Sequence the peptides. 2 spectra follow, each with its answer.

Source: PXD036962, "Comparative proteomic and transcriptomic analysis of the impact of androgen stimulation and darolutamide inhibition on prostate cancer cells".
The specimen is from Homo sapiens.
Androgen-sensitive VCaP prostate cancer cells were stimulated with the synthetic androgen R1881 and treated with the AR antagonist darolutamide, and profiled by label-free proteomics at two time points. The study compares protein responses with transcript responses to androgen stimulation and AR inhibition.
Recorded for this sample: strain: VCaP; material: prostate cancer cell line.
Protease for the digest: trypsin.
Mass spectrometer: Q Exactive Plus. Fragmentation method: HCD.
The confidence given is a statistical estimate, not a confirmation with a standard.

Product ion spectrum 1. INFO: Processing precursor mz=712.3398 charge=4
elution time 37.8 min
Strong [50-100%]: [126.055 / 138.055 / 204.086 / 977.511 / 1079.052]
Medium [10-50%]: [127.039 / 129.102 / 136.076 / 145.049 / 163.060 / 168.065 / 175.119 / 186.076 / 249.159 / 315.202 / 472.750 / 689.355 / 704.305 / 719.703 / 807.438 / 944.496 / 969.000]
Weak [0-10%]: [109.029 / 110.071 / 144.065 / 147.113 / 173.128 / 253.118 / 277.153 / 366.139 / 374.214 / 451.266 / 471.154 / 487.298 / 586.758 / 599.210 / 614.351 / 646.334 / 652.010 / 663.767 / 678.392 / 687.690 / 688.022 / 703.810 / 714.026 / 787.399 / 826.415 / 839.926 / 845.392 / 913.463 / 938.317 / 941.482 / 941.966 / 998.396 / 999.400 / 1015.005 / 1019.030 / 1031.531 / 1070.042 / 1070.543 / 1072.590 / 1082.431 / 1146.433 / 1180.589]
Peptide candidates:
#1 KFLN[Glycan:HexNAc2Hex3]ESYKHEQVYIR (90%)
Ion assignments: immonium H (110.071), immonium Y (136.076), oxonium HexNAc fragment (138.055), oxonium HexNAc fragment (144.065), oxonium HexNAc-2H2O (168.065), y1 (175.119), oxonium HexNAc-H2O (186.076), oxonium HexNAc (204.086), int YI-CO (249.159), int YI (277.153), oxonium HexHexNAc (366.139), y3 (451.266), y7^2 (472.750), Y0^3 (652.010), y5 (678.392), Y1^3 (719.703), Y2^3 (787.399), y6 (807.438), y13^2 (839.926), y14^2 (913.463), y7 (944.496), Y0^2 (977.511), y8 (1072.590), Y1^2 (1079.052), Y2^2 (1180.589)

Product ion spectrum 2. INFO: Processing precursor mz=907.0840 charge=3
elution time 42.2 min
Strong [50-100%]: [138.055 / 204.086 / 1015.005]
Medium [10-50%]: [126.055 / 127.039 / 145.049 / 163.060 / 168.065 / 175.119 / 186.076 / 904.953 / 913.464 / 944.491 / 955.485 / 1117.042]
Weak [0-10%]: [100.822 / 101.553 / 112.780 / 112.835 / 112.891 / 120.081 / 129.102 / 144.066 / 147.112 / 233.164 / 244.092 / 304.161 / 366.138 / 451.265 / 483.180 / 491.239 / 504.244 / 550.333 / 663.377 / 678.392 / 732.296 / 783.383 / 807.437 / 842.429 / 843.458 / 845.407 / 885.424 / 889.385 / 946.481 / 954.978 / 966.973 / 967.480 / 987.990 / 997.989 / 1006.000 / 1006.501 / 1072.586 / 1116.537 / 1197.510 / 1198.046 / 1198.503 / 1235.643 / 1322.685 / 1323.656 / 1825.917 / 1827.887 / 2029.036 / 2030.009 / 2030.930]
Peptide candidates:
#1 FLN[Glycan:HexNAc2Hex3]ESYKHEQVYIR via the M+1 peak (90%)
Ion assignments: immonium F (120.081), oxonium HexNAc fragment (138.055), oxonium HexNAc fragment (144.066), oxonium HexNAc-2H2O (168.065), y1 (175.119), oxonium HexNAc-H2O (186.076), oxonium HexNAc (204.086), a2 (233.164), int NE (244.092), oxonium HexHexNAc (366.138), y3 (451.265), b4 (504.244), y4 (550.333), y5 (678.392), y12^2 (783.383), y6 (807.437), Y0^2 (913.464), y7 (944.491), Y1^2 (1015.005), y8 (1072.586), Y2^2 (1116.537), Y2^2 13C (1117.042), y9 (1235.643), y10 (1322.685), Y0 (1825.917)